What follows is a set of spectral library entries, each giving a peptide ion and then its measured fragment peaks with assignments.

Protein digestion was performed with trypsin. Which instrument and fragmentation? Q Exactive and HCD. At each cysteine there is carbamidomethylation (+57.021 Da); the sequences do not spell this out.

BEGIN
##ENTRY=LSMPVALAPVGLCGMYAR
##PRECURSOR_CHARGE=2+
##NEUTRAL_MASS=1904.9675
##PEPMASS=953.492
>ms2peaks
[183.11, 3] <b2-H2O>, [183.15, 5], [186.12, 2], [195.11, 2], [197.13, 16] <int. PV>, [201.12, 5] <b2>, [211.14, 2], [227.10, 3], [228.13, 2], [229.12, 2]
[246.13, 2] <int. LC-CO>, [254.15, 3] <int. PVG>, [256.17, 2] <int. ALA>, [256.20, 2], [268.17, 32] <int. PVA>, [272.16, 2], [274.12, 5] <int. LC>, [298.12, 2], [298.18, 2], [312.16, 2]
[314.15, 2] <b3-H2O>, [318.15, 9], [328.17, 2] <int. MPV>, [339.20, 5], [353.26, 7], [367.23, 3] <int. PVGL>, [379.24, 2], [381.25, 13] <int. PVAL>, [385.24, 2], [397.19, 6]
[424.29, 6], [450.27, 3], [452.29, 4] <int. PVALA>, [468.23, 11], [468.29, 2], [521.31, 7], [568.69, 3], [581.31, 3] <b6-H2O>, [597.28, 3] <y5>, [614.72, 2]
[757.31, 2] <y6>, [819.39, 8], [881.49, 2], [910.37, 2], [910.54, 3], [912.90, 2], [925.55, 2], [927.41, 11], [937.91, 2], [941.27, 3]
[944.06, 2], [944.55, 6], [946.58, 6], [946.91, 8], [947.25, 6], [948.24, 6], [1032.54, 2], [1106.53, 9], [1123.54, 100] <y10>, [1194.58, 43] <y11>
[1307.67, 28] <y12>, [1378.70, 19] <y13>, [1477.78, 2] <y14>, [1574.82, 8] <y15>
END
Confidence: 0.99

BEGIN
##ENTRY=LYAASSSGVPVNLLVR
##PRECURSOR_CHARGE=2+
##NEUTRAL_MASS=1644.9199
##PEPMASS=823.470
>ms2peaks
[185.09, 2], [185.17, 2] <int. LV-CO>, [195.09, 4], [197.13, 4] <int. VP>, [199.11, 2], [201.12, 3], [207.11, 7] <int. YA-CO>, [212.10, 2], [213.16, 2] <int. LV>, [219.08, 3]
[228.14, 3] <int. NL>, [232.14, 2], [234.15, 3], [235.11, 8] <int. YA>, [249.16, 42] <a2>, [254.15, 2] <int. GVP>, [257.16, 2] <y2-NH3>, [267.15, 2], [274.19, 2] <y2>, [276.13, 2]
[277.13, 3], [277.16, 42] <b2>, [303.17, 3], [306.14, 4] <int. YAA>, [311.17, 10] <int. PVN>, [346.18, 2], [348.19, 23] <b3>, [374.21, 2], [387.27, 3] <y3>, [390.20, 3]
[396.26, 2], [400.19, 2], [418.25, 2], [424.26, 8] <int. PVNL>, [443.18, 2], [461.24, 2], [529.26, 2], [532.27, 2], [537.34, 4] <int. PVNLL>, [549.80, 2]
[636.41, 2] <int. PVNLLV>, [736.36, 2], [757.33, 2], [793.49, 8] <y7-NH3>, [793.94, 2], [805.51, 3], [810.39, 3], [810.52, 100] <y7>, [810.65, 2], [812.52, 3]
[814.02, 3], [815.03, 3], [817.17, 2], [870.43, 2], [909.59, 7] <y8>, [966.61, 25] <y9>, [1053.65, 31] <y10>, [1101.60, 3], [1140.68, 25] <y11>, [1227.71, 42] <y12>
[1280.77, 3], [1298.75, 19] <y13>, [1369.79, 16] <y14>, [1370.77, 4]
END
Confidence: 0.99